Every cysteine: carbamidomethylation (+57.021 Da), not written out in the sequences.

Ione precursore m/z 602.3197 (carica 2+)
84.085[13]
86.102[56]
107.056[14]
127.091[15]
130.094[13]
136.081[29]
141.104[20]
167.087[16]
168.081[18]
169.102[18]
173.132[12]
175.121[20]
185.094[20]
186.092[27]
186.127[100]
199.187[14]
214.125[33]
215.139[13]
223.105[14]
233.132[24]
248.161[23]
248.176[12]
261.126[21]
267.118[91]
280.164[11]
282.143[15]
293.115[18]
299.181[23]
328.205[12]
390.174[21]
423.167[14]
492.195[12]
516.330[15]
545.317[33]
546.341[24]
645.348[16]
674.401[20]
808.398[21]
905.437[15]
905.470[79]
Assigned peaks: y1 +R (175.121) | y4 +VIE (516.330) | y5 +E (645.348) | y6 +Y (808.398) | y7 +P (905.470) | b2 +QG (186.092) | b3 +L (299.181) | b2-18 (168.081) | b3-17 (282.143) | internal-PYE (390.174)
Best candidate: QGLPYEVIER
Conf.: confident, 99%
Modified residues: none
Chemical formula: C54H86N14O17
Calculated monoisotopic mass: 1202.6295 Da
Mass error: -3.9 ppm
Share of listed intensity explained: 26%
Observed mass: 1202.625 Da

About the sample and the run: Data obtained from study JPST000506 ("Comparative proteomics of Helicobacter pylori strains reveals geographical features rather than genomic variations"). Sample conditions: organism: Helicobacter pylori. Enzyme: trypsin.